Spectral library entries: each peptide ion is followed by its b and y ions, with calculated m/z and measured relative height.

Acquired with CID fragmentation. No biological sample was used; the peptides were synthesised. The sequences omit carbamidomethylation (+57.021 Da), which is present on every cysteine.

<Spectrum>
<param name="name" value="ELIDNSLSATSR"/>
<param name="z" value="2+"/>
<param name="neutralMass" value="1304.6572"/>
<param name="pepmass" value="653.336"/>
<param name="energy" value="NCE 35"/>
<mass_to_charge>243.134 262.151 317.680 356.218 361.196 363.199 418.217 434.236 471.245 475.731 521.268 532.273 585.288 588.815 634.352 672.320 721.384 785.404 835.427 872.436 943.473 950.454 1044.521 1063.538 1131.553 1176.622</mass_to_charge>
<rel_int>14 13 1 5 1 35 1 38 4 1 100 26 5 3 40 4 39 6 26 3 3 59 3 23 1 1</rel_int>
<ion>"b2" "y2" "y6++" "b3" "y7++" "y3" "y8++" "y4" "b4" "y9++" "y5" "y10++" "b5" "y11++" "y6" "b6" "y7" "b7" "y8" "b8" "b9" "y9" "b10" "y10" "b11" "y11"</ion>
</Spectrum>

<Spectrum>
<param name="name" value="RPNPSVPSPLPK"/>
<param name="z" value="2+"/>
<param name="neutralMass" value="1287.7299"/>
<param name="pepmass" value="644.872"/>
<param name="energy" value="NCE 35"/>
<mass_to_charge>244.166 254.161 326.182 357.250 368.204 369.231 374.709 418.225 454.302 461.274 465.257 466.751 518.295 523.293 541.334 552.289 571.819 638.387 651.357 737.456 748.410 824.488 835.442 921.540 932.495 1035.583 1045.579 1132.636 1142.632</mass_to_charge>
<rel_int>31 2 1 2 2 27 1 1 8 2 1 2 1 4 2 5 7 8 12 1 1 1 17 2 1 1 100 3 11</rel_int>
<ion>"y2" "b2" "b6++" "y3" "b3" "y7++" "b7++" "b8++" "y4" "y9++" "b4" "b9++" "y10++" "b10++" "y5" "b5" "b11++" "y6" "b6" "y7" "b7" "y8" "b8" "y9" "b9" "y10" "b10" "y11" "b11"</ion>
</Spectrum>

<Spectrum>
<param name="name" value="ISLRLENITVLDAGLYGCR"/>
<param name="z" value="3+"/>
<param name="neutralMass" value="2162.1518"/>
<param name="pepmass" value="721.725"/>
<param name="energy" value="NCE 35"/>
<mass_to_charge>278.121 292.200 314.207 335.150 363.174 392.171 398.692 456.206 470.285 470.309 512.748 520.809 555.234 562.282 570.343 612.806 626.885 668.318 669.348 684.398 712.435 726.369 748.428 790.891 796.377 804.970 826.478 847.433 911.404 915.012 939.562 982.025 995.027 1024.488 1025.541 1040.610 1123.556 1139.678 1252.762 1337.688 1367.789 1495.848</mass_to_charge>
<rel_int>1 1 2 11 4 74 3 4 6 6 12 11 100 10 33 14 21 39 20 72 75 5 44 9 65 86 7 8 45 17 13 27 12 20 16 5 2 11 2 1 2 1</rel_int>
<ion>"y4++" "b5++" "b3" "y2" "y6++" "y3" "y7++" "y8++" "b8++" "b4" "y9++" "b9++" "y4" "y10++" "b10++" "y11++" "b11++" "y5" "y12++" "b12++" "b6" "y13++" "b14++" "y14++" "y7" "b15++" "b7" "y15++" "y8" "b17++" "b8" "y17++" "b18++" "y9" "y18++" "b9" "y10" "b10" "b11" "y12" "b12" "b14"</ion>
</Spectrum>

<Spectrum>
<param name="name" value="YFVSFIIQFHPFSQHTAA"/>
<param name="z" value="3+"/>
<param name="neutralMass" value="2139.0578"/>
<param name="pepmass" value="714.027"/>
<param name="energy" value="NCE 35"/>
<mass_to_charge>200.103 262.140 264.132 307.648 311.139 381.182 399.199 410.207 429.709 497.239 498.238 527.257 571.773 614.289 635.802 641.835 644.308 690.361 692.344 748.886 757.392 761.358 807.411 858.410 870.476 871.440 915.470 939.970 989.005 990.494 995.469 998.535 1026.012 1142.538 1145.603 1270.596 1282.662 1383.680</mass_to_charge>
<rel_int>1 1 1 1 33 1 1 10 1 5 7 5 7 1 11 2 6 1 26 28 8 1 1 9 6 6 100 3 12 4 2 3 1 1 1 1 1 1</rel_int>
<ion>"y4++" "y3" "y5++" "y6++" "b2" "y7++" "y4" "b3" "y8++" "b4" "y9++" "y5" "y10++" "y6" "y11++" "b10++" "b5" "b11++" "y12++" "y13++" "b6" "y7" "b13++" "y8" "b7" "b14++" "y16++" "b15++" "y17++" "b16++" "y9" "b8" "b17++" "y10" "b9" "y11" "b10" "y12"</ion>
</Spectrum>

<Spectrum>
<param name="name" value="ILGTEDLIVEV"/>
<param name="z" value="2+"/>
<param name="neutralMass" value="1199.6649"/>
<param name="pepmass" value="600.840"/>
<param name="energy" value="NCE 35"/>
<mass_to_charge>227.175 247.129 284.197 346.197 385.245 459.281 572.365 629.314 687.392 742.398 816.435 855.482 917.483 954.551 974.504 1083.593 1087.588</mass_to_charge>
<rel_int>2 7 2 7 2 2 100 3 2 3 1 16 1 25 2 12 1</rel_int>
<ion>"b2" "y2" "b3" "y3" "b4" "y4" "y5" "b6" "y6" "b7" "y7" "b8" "y8" "b9" "y9" "b10" "y10"</ion>
</Spectrum>